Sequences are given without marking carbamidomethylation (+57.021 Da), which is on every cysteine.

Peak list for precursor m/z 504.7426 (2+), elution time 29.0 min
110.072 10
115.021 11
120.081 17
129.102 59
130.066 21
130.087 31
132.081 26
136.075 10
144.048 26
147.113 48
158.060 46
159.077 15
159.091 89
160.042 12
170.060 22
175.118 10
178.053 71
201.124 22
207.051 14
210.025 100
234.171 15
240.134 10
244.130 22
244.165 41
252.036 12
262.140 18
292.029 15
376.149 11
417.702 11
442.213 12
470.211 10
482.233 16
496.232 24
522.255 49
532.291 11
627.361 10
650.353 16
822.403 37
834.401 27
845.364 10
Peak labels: y1+ at 147.113; y2+ at 262.140; y4+ at 522.255; y5+ at 650.353; y7+ at 822.403; y1-H2O+ at 129.102; y1-NH3+ at 130.087; y2-H2O+ at 244.130; precursor-NH3++ at 496.232; int. PYD at 376.149; immonium Y at 136.075; immonium W at 159.091
Rank 1: WGDKPYDK - 99%
Elemental formula: C47H65N11O14; Explained intensity: 40%; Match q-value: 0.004; Neutral mass: 1007.471 Da; Order not fixed by the main ion series: G2-D3, P5-Y6

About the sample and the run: Digested with trypsin. MS/MS on Q Exactive, fragmentation by HCD.